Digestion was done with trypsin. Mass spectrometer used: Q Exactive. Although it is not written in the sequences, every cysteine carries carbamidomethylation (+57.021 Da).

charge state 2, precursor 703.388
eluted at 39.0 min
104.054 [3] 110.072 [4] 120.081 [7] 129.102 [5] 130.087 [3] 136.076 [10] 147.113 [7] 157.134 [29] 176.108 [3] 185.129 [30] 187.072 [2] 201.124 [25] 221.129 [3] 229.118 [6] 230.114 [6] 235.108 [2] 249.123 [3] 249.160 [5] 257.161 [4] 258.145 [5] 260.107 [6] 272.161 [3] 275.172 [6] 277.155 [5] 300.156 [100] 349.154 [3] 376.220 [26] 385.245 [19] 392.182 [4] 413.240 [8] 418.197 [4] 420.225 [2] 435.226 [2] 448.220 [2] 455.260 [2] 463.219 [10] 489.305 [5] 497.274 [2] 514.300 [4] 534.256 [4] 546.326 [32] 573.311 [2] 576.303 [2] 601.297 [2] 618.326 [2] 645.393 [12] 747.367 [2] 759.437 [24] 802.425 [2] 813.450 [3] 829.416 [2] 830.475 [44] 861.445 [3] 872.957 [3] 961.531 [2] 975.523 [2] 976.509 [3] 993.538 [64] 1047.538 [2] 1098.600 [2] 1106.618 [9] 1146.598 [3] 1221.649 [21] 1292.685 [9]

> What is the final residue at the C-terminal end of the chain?
Lysine, i.e. K.

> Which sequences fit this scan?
{"IADIYANVGITQK": "confident, 99%"}

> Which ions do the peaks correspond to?
y(1)-H2O+ at 129.102 | y(1)-NH3+ at 130.087 | imm Y at 136.076 | y(1)+ at 147.113 | a(2)+ at 157.134 | b(2)+ at 185.129 | int AD at 187.072 | int DI-CO at 201.124 | int DI at 229.118 | int TQ at 230.114 | int YA at 235.108 | int IY-CO at 249.160 | y(2)-H2O+ at 257.161 | y(2)-NH3+ at 258.145 | a(3)+ at 272.161 | y(2)+ at 275.172 | int IY at 277.155 | b(3)+ at 300.156 | int YAN at 349.154 | y(3)+ at 376.220 | a(4)+ at 385.245 | int DIY at 392.182 | b(4)+ at 413.240 | int YANV at 448.220 | int ADIY at 463.219 | y(4)+ at 489.305 | y(9)++ at 497.274 | y(5)+ at 546.326 | b(5)+ at 576.303 | y(6)+ at 645.393 | y(7)+ at 759.437 | y(8)-NH3+ at 813.450 | y(8)+ at 830.475 | y(9)-H2O+ at 975.523 | y(9)-NH3+ at 976.509 | y(9)+ at 993.538 | y(10)+ at 1106.618 | y(11)+ at 1221.649 | y(12)+ at 1292.685

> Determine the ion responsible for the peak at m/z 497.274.
The m/z 497.274 peak is y(9)++, meaning the last 9 residues (YANVGITQK), charge 2+.